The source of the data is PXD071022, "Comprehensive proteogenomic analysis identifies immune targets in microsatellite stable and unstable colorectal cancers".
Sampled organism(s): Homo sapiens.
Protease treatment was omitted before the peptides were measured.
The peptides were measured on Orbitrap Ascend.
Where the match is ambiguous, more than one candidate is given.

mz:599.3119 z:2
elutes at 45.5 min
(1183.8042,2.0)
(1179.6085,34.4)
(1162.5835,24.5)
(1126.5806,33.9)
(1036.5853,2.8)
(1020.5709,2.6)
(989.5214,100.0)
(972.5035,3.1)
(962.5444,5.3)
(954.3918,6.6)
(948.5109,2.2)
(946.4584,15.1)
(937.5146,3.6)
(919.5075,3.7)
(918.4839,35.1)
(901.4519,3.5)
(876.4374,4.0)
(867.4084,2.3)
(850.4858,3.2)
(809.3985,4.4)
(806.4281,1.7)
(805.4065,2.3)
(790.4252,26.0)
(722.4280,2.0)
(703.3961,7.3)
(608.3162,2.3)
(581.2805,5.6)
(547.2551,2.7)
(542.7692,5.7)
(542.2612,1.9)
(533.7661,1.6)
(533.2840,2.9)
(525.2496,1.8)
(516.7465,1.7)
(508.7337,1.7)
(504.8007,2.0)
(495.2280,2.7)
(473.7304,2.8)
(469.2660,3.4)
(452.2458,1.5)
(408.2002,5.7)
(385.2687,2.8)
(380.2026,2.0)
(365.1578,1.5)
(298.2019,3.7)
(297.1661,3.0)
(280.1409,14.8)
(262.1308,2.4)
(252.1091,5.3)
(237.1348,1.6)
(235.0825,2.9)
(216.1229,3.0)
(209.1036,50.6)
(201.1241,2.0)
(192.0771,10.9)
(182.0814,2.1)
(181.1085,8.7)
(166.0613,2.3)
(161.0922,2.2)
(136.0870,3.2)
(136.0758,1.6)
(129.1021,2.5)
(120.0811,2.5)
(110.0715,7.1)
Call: AHAQSIGMNRL
Reliability: 0.99
Molecular formula: C49H84N18O15S; Backbone bonds with an ion: 8 of 10; Protein match: DNA replication licensing factor MCM3 (MCM3, P25205); Protein positions: 758-768; Organism: Homo sapiens; Precursor neutral mass: 1196.609 Da
Assignments:
110.07	imm. H
181.11	a2
201.12	int. SI
209.10	b2
262.13	b3-H2O
280.14	b3
380.20	a4
408.20	b4
495.23	b5
525.25	b10-NH3++
533.28	y4
533.77	b10++
608.32	b6
703.40	y6
790.43	y7
901.45	y8-NH3
918.48	y8
972.50	y9-NH3
989.52	y9
1126.58	y10